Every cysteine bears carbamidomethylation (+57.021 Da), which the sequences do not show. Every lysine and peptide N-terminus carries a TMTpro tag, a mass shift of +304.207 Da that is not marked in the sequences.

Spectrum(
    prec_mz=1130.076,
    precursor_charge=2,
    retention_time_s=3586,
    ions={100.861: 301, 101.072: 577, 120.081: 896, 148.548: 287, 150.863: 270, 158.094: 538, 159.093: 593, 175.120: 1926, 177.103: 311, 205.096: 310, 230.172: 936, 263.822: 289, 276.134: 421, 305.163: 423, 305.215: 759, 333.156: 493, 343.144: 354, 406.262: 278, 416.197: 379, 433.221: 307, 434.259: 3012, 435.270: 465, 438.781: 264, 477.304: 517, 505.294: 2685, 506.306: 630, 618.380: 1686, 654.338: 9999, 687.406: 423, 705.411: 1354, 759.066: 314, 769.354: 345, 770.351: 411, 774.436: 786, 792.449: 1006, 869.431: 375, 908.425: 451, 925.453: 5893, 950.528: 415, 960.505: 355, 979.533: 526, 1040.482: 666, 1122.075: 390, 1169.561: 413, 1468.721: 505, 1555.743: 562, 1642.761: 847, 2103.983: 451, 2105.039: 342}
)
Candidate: EALSSWLQDGVDGFQFR, 0.99
Modifications: only the fixed ones; Formula: C96[13C]7H152N24[15N]2O31; Calculated monoisotopic mass: 2258.1292 Da; Explained intensity: 79%; Cleavages seen: 10 of 16; Source protein: Amino acid transporter heavy chain SLC3A2 (Slc3a2, P10852); Position in protein: 226-242; Organism: Mus musculus; Measured neutral mass: 2258.137 Da; Order not fixed by the main ion series: W6-Q8, G10-V11, G13-F16
Labelled peaks: 654.338 y5 | 925.453 y8 | 434.259 b1 | 505.294 b2 | 175.120 y1 | 618.380 b3 | 705.411 b4 | 792.449 b5 | 120.081 immonium F | 774.436 b5-H2O | 305.215 whole tag | 1040.482 y9 | 159.093 immonium W | 101.072 immonium Q | 158.094 y1-NH3 | 477.304 a2 | 333.156 GFQ internal | 908.425 y8-NH3 | 687.406 b4-H2O | 305.163 y2-NH3 | 276.134 FQ internal | 960.505 b6-H2O | 769.354 y6 | 177.103 GF-CO internal | 205.096 GF internal | 433.221 y3-NH3 | 406.262 a1

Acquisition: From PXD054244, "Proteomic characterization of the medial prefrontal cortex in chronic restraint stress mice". Organism: Mus musculus. Conditions of this sample: material: medial prefrontal cortex. For digestion, trypsin was used. Spectra were acquired on Orbitrap Fusion Lumos.